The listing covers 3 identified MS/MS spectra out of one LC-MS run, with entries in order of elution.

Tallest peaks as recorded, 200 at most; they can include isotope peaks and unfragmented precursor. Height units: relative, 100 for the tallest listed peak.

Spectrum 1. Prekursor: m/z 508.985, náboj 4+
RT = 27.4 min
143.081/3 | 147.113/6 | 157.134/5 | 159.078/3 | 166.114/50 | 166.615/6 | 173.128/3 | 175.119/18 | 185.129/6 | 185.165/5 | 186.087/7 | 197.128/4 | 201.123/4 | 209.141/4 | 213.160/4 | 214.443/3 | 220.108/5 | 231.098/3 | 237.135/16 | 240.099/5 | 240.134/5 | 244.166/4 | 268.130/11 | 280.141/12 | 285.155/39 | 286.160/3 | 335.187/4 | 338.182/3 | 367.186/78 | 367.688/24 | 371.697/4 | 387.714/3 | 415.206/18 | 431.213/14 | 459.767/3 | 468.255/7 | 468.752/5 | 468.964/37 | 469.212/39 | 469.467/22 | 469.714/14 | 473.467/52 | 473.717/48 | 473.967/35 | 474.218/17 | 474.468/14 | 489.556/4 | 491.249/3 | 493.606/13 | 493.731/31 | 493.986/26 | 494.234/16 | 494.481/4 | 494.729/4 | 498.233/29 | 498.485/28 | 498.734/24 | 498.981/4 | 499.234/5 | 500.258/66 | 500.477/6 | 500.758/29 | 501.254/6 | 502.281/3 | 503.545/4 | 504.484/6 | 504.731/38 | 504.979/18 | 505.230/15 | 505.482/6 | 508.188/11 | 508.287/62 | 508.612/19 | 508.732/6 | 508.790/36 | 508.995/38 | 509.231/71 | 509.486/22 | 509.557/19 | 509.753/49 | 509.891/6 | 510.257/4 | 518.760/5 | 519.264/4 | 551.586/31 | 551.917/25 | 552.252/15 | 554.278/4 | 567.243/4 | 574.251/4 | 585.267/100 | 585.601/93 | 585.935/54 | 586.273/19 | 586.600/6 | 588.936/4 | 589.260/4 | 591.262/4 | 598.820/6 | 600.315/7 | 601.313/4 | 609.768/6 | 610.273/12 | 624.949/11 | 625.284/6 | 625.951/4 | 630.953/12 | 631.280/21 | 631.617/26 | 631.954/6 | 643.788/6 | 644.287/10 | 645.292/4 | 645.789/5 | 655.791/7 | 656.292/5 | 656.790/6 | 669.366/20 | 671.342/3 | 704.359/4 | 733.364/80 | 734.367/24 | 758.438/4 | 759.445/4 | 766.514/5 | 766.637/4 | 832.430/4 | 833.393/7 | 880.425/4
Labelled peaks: 143.081 [b1], 166.114 [y2^2], 166.615 [y2^2 M+1], 175.119 [y1], 280.141 [b2], 473.467 [y15^4], 473.717 [y15^4 M+1], 473.967 [y15^4 M+2], 474.218 [y15^4 M+3], 504.484 [precursor-H2O^4], 504.731 [precursor-NH3^4], 504.979 [precursor-NH3^4 M+1], 505.230 [precursor-NH3^4 M+2], 505.482 [precursor-NH3^4 M+3], 551.586 [y13^3], 551.917 [y13^3 M+1], 552.252 [y13^3 M+2], 585.267 [y14^3], 585.601 [y14^3 M+1], 585.935 [y14^3 M+2], 586.273 [y14^3 M+3], 591.262 [b10-NH3^2], 630.953 [y15^3], 655.791 [y10^2], 656.292 [y10^2 M+1], 656.790 [y10^2 M+2]
Proposed sequence: (carb)-VHTGERPFAC(cam)TQC(cam)DRR (fairly high, 90%)
Mods: carbamylation on the N-terminus, carbamidomethylation on C10 and carbamidomethylation on C13
Calculated mass: 2031.9116 Da
Explained intensity: 33%
Protein's organism: Homo sapiens
Precursor neutral mass: 2031.911 Da
Order not fixed by the main ion series: G4-R6, P7-D14

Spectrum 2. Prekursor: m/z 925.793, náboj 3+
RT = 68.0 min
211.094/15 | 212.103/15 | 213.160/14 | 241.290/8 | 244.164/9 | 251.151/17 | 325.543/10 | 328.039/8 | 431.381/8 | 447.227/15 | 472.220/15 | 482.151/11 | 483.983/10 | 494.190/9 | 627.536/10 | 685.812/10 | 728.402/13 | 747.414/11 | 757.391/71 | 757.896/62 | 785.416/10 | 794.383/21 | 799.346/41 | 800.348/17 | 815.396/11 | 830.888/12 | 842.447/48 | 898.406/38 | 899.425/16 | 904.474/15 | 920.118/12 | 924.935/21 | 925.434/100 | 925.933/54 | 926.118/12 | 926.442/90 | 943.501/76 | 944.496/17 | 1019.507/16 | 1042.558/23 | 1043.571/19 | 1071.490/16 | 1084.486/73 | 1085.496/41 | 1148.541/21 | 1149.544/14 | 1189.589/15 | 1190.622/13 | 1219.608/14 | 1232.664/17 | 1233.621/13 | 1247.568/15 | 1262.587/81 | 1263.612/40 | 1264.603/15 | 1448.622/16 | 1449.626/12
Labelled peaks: 212.103 [internal-PN], 251.151 [b2], 447.227 [y5], 472.220 [internal-PNLM(ox)], 728.402 [y8], 757.391 [y16^2], 757.896 [y16^2 M+1], 785.416 [y9], 842.447 [y10], 920.118 [precursor-NH3^3], 943.501 [y11], 944.496 [y11 M+1], 1042.558 [y12], 1148.541 [b11], 1149.544 [b11 M+1], 1189.589 [y13], 1262.587 [b12], 1263.612 [b26-H2O^2]
Proposed sequence: LHPTSC(cam)APNGLNPNLM(ox)VTGGPALAGSGR (fairly high, 90%)
Mods: carbamidomethylation on C6 and oxidation on M16
Calculated mass: 2774.3592 Da
Explained intensity: 40%
Protein's organism: Homo sapiens
Precursor neutral mass: 2774.357 Da
Order not fixed by the main ion series: L1-H2, P3-L11, P13-L15, P21-L23, A24-R28

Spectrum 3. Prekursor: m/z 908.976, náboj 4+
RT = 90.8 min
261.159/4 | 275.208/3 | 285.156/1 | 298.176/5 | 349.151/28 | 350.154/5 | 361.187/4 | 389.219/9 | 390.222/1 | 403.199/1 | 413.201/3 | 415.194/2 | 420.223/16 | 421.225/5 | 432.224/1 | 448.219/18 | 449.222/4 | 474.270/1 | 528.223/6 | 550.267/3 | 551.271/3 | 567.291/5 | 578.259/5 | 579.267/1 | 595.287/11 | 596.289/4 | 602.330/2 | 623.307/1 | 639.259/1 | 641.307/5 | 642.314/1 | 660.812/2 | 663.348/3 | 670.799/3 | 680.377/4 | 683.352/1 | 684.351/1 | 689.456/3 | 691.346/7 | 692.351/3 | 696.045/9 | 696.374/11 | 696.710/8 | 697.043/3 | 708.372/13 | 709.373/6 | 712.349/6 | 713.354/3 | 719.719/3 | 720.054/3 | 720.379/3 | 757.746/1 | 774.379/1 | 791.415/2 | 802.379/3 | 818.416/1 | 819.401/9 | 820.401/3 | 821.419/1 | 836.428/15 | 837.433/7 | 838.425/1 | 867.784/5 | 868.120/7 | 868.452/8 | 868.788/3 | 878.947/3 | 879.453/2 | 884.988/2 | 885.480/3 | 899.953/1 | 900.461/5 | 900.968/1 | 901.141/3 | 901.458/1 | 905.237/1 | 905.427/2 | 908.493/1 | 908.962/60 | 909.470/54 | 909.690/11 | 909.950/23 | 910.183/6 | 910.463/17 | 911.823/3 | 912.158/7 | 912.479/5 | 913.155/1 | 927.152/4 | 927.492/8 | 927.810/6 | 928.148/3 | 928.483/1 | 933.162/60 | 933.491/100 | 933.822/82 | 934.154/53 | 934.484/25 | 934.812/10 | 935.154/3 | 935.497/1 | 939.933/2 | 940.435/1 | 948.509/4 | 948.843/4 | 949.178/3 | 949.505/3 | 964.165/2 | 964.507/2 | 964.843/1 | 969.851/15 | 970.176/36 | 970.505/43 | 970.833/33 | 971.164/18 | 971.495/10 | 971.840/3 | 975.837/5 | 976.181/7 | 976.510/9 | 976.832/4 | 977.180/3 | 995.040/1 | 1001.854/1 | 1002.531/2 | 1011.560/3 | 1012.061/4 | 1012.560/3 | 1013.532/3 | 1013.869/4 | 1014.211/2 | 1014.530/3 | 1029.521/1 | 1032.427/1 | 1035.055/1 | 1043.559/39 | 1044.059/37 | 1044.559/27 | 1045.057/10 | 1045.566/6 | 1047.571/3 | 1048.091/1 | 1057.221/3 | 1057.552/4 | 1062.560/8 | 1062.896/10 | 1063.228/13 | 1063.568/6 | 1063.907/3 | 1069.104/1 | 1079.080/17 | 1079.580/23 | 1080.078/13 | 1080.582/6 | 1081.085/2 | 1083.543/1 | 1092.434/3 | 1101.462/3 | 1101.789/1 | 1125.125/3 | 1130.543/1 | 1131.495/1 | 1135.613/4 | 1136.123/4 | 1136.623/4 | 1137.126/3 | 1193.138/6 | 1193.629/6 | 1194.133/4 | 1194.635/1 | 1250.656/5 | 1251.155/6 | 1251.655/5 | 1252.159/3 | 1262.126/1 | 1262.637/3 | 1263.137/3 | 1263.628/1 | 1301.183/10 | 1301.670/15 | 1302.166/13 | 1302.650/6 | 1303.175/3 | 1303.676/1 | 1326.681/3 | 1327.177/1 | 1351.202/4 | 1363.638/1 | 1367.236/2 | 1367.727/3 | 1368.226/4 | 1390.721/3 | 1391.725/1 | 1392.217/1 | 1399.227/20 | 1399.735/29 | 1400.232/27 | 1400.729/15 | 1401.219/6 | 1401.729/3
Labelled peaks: 261.159 [internal-FL], 275.208 [y2], 285.156 [internal-ANV], 298.176 [internal-PVT], 349.151 [b3], 350.154 [b3 M+1], 361.187 [internal-NVF], 389.219 [internal-FLQ], 390.222 [internal-FLQ M+1], 413.201 [internal-PVTD], 420.223 [a4], 421.225 [a4 M+1], 432.224 [internal-ANVF], 448.219 [b4], 449.222 [b4 M+1], 474.270 [internal-NVFL], 567.291 [a5], 578.259 [b5-NH3], 579.267 [b5-NH3 M+1], 595.287 [b5], 596.289 [b5 M+1], 680.377 [a6], 689.456 [y6], 691.346 [b6-NH3], 692.351 [b6-NH3 M+1], 696.045 [y18^3], 696.374 [y18^3 M+1], 696.710 [y18^3 M+2], 697.043 [y18^3 M+3], 708.372 [b6], 709.373 [b6 M+1], 719.719 [y19^3], 720.054 [y19^3 M+1], 818.416 [b7-H2O], 819.401 [b7-NH3], 820.401 [b7-NH3 M+1], 836.428 [b7], 837.433 [b7 M+1], 867.784 [y23^3], 868.120 [y23^3 M+1], 868.452 [y23^3 M+2], 868.788 [y23^3 M+3], 884.988 [y15^2], 933.162 [y25^3], 933.491 [y25^3 M+1], 933.822 [y25^3 M+2], 934.154 [y25^3 M+3], 975.837 [y26^3], 995.040 [y17^2], 1011.560 [y18-CH4SO^2], 1012.061 [y18-CH4SO^2 M+1], 1012.560 [y18-CH4SO^2 M+2], 1013.532 [y27^3], 1013.869 [y27^3 M+1], 1014.211 [y27^3 M+2], 1014.530 [b9-H2O], 1035.055 [y18-NH3^2], 1043.559 [y18^2], 1044.059 [y18^2 M+1], 1044.559 [y18^2 M+2], 1045.057 [y18^2 M+3], 1062.560 [y28^3], 1062.896 [y28^3 M+1], 1063.228 [y28^3 M+2], 1063.568 [y28^3 M+3], 1079.080 [y19^2], 1079.580 [y19^2 M+1], 1080.078 [y19^2 M+2], 1080.582 [y19^2 M+3], 1135.613 [y20^2], 1136.123 [y20^2 M+1], 1136.623 [y20^2 M+2], 1137.126 [y20^2 M+3], 1193.138 [y21^2], 1250.656 [y22^2], 1251.155 [y22^2 M+1], 1251.655 [y22^2 M+2], 1252.159 [y22^2 M+3], 1301.183 [y23^2], 1363.638 [b12], 1367.236 [y25-CH4SO^2], 1367.727 [y25-CH4SO^2 M+1], 1368.226 [y25-CH4SO^2 M+2], 1390.721 [y25-NH3^2], 1399.227 [y25^2], 1399.735 [y25^2 M+1], 1400.232 [y25^2 M+2], 1400.729 [y25^2 M+3]
Proposed sequence: YANVFLQPVTDDIAPGYHSIVQRPM(ox)DLSTIKK (fairly high, 90%)
Mods: oxidation on M25
Calculated mass: 3631.8709 Da
Explained intensity: 59%
Protein's organism: Homo sapiens
Precursor neutral mass: 3631.875 Da
Order not fixed by the main ion series: Y1-N3, P8-V9, G16-Y17, H18-D26, L27-I30

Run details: The sample is from Homo sapiens. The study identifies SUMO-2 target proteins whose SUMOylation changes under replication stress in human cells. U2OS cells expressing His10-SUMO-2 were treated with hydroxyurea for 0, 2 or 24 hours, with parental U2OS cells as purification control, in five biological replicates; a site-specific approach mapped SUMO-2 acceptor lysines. Sample details: strain: U2OS; treatment: hydroxyurea; time: 2 h; extract: His10-SUMO-2 conjugate purification (denaturing). Digested with trypsin. These are HCD spectra.